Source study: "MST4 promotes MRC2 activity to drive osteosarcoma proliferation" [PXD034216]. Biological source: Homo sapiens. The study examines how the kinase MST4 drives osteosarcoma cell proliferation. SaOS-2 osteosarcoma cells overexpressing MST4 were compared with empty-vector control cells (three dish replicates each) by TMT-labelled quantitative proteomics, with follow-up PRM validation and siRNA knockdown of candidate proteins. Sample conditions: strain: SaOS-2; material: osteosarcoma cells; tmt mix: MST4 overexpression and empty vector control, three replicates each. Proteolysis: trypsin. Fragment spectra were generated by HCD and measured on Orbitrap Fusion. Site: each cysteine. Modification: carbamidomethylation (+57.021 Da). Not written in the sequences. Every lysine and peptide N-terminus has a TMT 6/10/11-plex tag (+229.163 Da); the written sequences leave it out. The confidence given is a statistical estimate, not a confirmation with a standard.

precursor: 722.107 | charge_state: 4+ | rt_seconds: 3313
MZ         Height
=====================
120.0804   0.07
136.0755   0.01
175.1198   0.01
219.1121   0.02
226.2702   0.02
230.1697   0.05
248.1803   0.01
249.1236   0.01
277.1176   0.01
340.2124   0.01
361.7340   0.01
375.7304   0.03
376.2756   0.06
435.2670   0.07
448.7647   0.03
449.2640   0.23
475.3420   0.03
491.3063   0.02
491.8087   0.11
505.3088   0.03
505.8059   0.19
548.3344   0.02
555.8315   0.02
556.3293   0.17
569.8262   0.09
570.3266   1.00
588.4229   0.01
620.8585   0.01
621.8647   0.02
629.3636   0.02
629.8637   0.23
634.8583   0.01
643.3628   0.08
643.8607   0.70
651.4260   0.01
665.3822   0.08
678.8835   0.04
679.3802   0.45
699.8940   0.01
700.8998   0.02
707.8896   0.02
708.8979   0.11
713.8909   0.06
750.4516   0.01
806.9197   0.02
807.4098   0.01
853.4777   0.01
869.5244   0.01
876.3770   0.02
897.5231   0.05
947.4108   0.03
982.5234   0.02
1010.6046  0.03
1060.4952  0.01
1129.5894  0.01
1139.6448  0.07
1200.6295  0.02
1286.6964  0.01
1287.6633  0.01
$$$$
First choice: TDDDAEAICSMCNALTTAQIVK - probable
Chemical formula: C113[13C]8H203N29[15N]2O43S3 | Backbone bonds with an ion: 6 of 21 | From protein: Unconventional myosin-Va (MYO5A, Q9Y4I1) | Location: 1760-1781 | Protein's organism: Homo sapiens | Precursor neutral mass: 2884.399 Da | Order taken from the database: T1-E6, C9-Q19
Peak assignments:
- y1, 376.2756
- y2, 475.3420
- y3, 588.4229
- b6, 876.3770
- b7, 947.4108
- b8, 1060.4952
- whole tag, 230.1697